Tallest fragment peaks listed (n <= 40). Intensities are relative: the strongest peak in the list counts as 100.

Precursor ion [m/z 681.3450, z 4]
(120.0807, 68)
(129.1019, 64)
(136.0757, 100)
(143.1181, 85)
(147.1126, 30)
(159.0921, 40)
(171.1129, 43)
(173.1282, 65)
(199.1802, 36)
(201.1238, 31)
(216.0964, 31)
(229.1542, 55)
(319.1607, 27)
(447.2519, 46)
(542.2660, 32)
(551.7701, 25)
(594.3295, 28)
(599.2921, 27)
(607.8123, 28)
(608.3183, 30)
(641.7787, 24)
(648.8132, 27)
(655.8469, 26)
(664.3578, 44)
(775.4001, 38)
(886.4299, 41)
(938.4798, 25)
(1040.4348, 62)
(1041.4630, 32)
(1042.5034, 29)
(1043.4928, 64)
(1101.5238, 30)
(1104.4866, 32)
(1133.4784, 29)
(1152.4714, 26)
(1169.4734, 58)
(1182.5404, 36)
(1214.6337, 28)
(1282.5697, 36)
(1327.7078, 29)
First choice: ISQLTRMGPTELLIEM[+15.9949]EDW[+15.9949]KGDK [low, 40%]
Neutral mass: 2721.351 Da
Explained peaks: y1 147.1126; y3 319.1607; y4 447.2519; y8 1040.4348; y9 1169.4734; y10 1282.5697; y10 2+ 641.7787; b2 201.1238; b11 1214.6337; b11 2+ 607.8123; b12 1327.7078; b12 2+ 664.3578; y1-H2O 129.1019; y9-NH3 1152.4714; b11-NH3 2+ 599.2921; b12-NH3 2+ 655.8469; a2 173.1282; W immonium 159.0921; b11 2+ isotope 608.3183

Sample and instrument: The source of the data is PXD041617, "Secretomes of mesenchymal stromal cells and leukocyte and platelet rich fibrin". Sample origin: Homo sapiens. The study compares the secreted proteome of human bone marrow mesenchymal stromal cells with that of leukocyte- and platelet-rich fibrin, an established growth-factor therapy, in the context of wound healing and regeneration. Conditioned media from three donors per group were analysed by label-free quantitative proteomics, with an additional pooled sample per group. Recorded for this sample: material: L-PRF conditioned medium; extract: conditioned medium, 3 kDa ultrafiltration. Proteolytic enzyme: trypsin. MS instrument: LTQ Orbitrap Elite | fragmentation: HCD.